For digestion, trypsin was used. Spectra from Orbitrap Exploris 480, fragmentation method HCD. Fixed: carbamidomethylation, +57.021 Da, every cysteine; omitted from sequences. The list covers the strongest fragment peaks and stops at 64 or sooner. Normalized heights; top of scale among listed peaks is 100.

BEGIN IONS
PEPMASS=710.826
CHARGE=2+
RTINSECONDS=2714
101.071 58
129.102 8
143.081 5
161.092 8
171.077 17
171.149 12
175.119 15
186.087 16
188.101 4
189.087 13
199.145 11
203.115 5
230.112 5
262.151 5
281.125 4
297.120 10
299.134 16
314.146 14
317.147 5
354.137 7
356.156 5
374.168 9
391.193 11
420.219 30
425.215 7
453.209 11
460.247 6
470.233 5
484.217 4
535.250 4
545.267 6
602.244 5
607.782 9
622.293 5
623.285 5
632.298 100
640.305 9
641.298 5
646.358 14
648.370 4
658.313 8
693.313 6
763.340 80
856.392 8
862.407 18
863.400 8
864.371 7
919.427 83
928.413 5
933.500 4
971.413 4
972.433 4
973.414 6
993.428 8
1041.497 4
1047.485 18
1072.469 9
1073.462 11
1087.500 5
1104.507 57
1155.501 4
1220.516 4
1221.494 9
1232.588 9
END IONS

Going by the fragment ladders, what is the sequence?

The precursor has m/z 710.826 and charge 2+, which gives a neutral mass of 1419.637 Da.

y ions read from the C-terminal end; the starting point is water plus a proton (19.018):
y1 175.119: +156.101 = R
y2 262.151: +87.032 = S
y4 420.219: +158.068 = a gap, perhaps A + S, or G + T
y5 535.250: +115.031 = D
y6 632.298: +97.048 = P
y7 763.340: +131.042 = M
y8 862.407: +99.067 = V
y9 919.427: +57.020 = G
y10 1047.485: +128.058 = Q
y11 1104.507: +57.022 = G
Spacing between the final y ion and MH+: 316.14 = a gap, perhaps C(+57.02) + R

b fragments, read from the N-terminus, starting with one proton (1.007):
b2 189.087: +188.080 = a gap, perhaps G + M, or S + T
b3 317.147: +128.060 = Q
b4 374.168: +57.021 = G
b? 658.313: +284.145 = a gap, perhaps F + H, or Q + R

The steps fix [188.080]QGQGVMPD[158.068]SR, where a mass stands for residues that they leave open.

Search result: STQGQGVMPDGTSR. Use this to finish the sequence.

- ST: calculated 188.080, observed 188.080
- GT: calculated 158.069, observed 158.068
Total: 1419.641 Da calculated, 1419.637 Da from the precursor.

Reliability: high, 99%
Matched peaks: imm(Q) = 101.071, a2 = 161.092, b2-H2O = 171.077, y1 = 175.119, internal QG = 186.087, b2 = 189.087, internal TQ = 230.112, y2 = 262.151, b3-H2O = 299.134, internal QGQ = 314.146, b3 = 317.147, b4-H2O = 356.156, b4 = 374.168, y4 = 420.219, b5-H2O = 484.217, y5 = 535.250, y12-H2O^2+ = 607.782, y6 = 632.298, b7-H2O = 640.305, b7 = 658.313, y7 = 763.340, y8 = 862.407, y9 = 919.427, y10 = 1047.485, y11 = 1104.507